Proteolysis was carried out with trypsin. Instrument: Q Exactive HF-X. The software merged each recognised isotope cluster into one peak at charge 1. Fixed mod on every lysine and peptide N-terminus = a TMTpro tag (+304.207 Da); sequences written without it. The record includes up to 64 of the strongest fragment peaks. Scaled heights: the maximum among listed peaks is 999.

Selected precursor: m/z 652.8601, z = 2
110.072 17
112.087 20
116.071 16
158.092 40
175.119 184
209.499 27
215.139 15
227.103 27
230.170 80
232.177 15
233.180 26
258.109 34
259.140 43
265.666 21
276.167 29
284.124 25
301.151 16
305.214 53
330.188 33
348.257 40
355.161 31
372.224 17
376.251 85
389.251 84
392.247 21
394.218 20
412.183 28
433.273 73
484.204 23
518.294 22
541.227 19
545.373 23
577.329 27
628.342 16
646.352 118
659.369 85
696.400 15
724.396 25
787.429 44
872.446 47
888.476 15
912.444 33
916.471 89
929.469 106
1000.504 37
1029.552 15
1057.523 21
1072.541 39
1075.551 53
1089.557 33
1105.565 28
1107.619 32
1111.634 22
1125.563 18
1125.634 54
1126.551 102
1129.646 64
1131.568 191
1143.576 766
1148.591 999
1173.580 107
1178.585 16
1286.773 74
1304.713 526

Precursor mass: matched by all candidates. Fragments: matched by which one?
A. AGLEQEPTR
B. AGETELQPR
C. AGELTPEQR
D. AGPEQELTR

(D)

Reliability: 0.99
Identified fragments: p at 1304.71, y1 at 175.12, y5 at 646.35, y8 at 929.47, b6 at 916.47, b4 at 659.37, b1 at 376.25, y3 at 389.25, b2 at 433.27, cleaved tag at 305.21, y7 at 872.45, b5 at 787.43, y2-NH3 at 259.14, y1-NH3 at 158.09, a1 at 348.26, y8-NH3 at 912.44, int PEQ at 355.16, y2 at 276.17, int GPEQ at 412.18, int GPE at 284.12, int PEQE at 484.20, y4 at 518.29, imm R-NH3 at 112.09, y3-NH3 at 372.22, y5-H2O at 628.34, a6 at 888.48, b7 at 1029.55